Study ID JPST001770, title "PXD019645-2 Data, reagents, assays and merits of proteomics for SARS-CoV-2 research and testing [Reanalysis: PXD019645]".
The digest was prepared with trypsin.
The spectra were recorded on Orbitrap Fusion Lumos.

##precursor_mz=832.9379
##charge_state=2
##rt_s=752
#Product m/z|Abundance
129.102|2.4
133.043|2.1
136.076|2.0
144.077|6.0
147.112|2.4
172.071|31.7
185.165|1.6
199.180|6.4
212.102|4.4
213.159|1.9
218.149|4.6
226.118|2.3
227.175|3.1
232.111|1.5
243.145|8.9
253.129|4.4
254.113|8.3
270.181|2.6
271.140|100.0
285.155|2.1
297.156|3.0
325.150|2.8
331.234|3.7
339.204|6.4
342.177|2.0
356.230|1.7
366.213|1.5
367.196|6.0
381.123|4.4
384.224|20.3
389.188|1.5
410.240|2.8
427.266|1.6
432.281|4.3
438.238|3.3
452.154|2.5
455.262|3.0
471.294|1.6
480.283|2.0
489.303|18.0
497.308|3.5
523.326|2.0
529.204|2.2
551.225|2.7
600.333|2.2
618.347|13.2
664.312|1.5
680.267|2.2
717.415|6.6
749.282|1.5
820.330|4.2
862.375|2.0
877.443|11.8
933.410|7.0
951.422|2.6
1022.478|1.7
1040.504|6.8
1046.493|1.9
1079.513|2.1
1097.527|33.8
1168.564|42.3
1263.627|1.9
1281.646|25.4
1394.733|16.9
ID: NGVIIAGYC[Carbamidomethyl]VEGTLAK
Match confidence: 99%
Modifications: carbamidomethylation on C9; Error: +0.5 ppm; Bond coverage: 14 of 15; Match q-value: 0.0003; Measured neutral mass: 1663.861 Da
Fragment annotation:
y1 147.112
y2 218.149
y3 331.234
y4 432.281
y5 489.303
y6 618.347
y7 717.415
y8 877.443
y9 1040.504
y10 1097.527
y11 1168.564
y12 1281.646
y13 1394.733
b2 172.071
b3 271.140
b4 384.224
b5 497.308
y1-H2O 129.102
y5-H2O 471.294
y6-H2O 600.333
y10-H2O 1079.513
y12-H2O 1263.627
b3-H2O 253.129
b3-NH3 254.113
b4-H2O 366.213
b4-NH3 367.196
b5-NH3 480.283
a2 144.077
a3 243.145
a4 356.230
VI-CO internal 185.165
II-CO internal 199.180
VI internal 213.159
II internal 227.175
GVI internal 270.181
GYC[Carbamidomethyl] internal 381.123
imm. C(cam) 133.043
imm. Y 136.076